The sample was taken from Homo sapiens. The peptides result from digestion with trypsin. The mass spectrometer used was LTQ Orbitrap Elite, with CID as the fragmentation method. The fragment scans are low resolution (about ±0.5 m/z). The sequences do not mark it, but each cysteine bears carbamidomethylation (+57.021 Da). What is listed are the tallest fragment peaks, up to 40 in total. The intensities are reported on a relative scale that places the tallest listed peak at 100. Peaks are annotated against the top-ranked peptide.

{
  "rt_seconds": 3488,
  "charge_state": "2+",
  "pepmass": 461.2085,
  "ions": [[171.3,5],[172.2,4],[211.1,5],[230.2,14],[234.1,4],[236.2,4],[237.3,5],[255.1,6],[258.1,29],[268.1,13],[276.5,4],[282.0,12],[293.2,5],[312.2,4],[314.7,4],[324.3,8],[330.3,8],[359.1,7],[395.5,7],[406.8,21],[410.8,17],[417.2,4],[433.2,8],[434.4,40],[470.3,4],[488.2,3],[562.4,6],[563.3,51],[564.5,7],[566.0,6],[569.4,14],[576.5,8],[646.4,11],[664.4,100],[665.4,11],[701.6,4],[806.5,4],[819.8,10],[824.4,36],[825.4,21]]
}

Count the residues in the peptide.
Residue count: 8.

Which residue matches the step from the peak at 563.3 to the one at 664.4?
Gap of 101.1 observed, consistent with residue mass 101.0 for threonine (T).

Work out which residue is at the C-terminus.
R (arginine).

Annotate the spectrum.
434.4: y4 | 563.3: y5 +E | 664.4: y6 +T | 824.4: y7 +C | 258.1: b2 +PC | 359.1: b3 +T | 488.2: b4 +E | 646.4: b6 +GT | 417.2: y4-NH3 | 806.5: y7-H2O | 470.3: b4-H2O | 230.2: a2 | 564.5: y5 isotope | 665.4: y6 isotope | 825.4: y7 isotope

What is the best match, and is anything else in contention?
PCTEGTTR
Confidence in the match: 99%

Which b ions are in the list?
b2, b3, b4 and b6.